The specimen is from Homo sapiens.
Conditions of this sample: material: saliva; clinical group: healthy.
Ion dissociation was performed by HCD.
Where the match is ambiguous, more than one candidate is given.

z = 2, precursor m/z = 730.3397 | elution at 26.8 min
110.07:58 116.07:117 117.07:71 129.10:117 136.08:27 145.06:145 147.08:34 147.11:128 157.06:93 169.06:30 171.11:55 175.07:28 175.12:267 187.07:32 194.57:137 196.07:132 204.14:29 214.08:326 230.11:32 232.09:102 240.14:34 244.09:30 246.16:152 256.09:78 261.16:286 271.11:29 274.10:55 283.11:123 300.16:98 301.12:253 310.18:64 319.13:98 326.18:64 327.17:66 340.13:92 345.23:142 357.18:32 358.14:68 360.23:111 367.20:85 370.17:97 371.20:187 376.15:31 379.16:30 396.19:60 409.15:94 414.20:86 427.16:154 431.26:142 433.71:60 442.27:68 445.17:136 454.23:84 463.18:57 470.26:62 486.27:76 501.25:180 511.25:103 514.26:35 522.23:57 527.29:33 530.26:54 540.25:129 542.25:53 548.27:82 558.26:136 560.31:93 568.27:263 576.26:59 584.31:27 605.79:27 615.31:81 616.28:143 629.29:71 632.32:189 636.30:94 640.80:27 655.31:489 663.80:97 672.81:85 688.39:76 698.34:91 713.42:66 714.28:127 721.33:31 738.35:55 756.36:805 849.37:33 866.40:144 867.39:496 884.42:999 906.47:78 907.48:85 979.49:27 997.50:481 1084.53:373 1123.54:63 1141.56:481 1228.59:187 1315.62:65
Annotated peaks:
m/z 147.11: y1
m/z 310.18: y2
m/z 367.20: y3
m/z 454.23: y4
m/z 511.25: y5
m/z 568.27: y6
m/z 655.31: y7
m/z 756.36: y8
m/z 884.42: y9
m/z 997.50: y10
m/z 1084.53: y11
m/z 1141.56: y12
m/z 1228.59: y13
m/z 1315.62: y14
m/z 145.06: b2
m/z 232.09: b3
m/z 319.13: b4
m/z 376.15: b5
m/z 463.18: b6
m/z 576.26: b7
m/z 129.10: y1-H2O
m/z 738.35: y8-H2O
m/z 866.40: y9-H2O
m/z 867.39: y9-NH3
m/z 433.71: y9-H2O++
m/z 979.49: y10-H2O
m/z 1123.54: y12-H2O
m/z 605.79: y13-H2O++
m/z 214.08: b3-H2O
m/z 301.12: b4-H2O
m/z 358.14: b5-H2O
m/z 445.17: b6-H2O
m/z 558.26: b7-H2O
m/z 117.07: a2
m/z 548.27: a7
m/z 721.33: p-H2O++
m/z 147.08: int SS-CO
m/z 157.06: int SS-H2O
m/z 175.07: int SS
m/z 230.11: int QT
m/z 136.08: imm. Y
Proposed sequence: GSSSGSIQTSGGSGYK
How sure: confident, 99%
Could also be: none
Modifications: none; Formula: C58H94N18O26; Mass error: +4.2 ppm; Share of listed intensity explained: 58%; Backbone bonds with an ion: 14 of 15; From protein: Keratin, type II cytoskeletal 2 oral (KRT76, Q01546); Species: Homo sapiens; Neutral mass: 1458.665 Da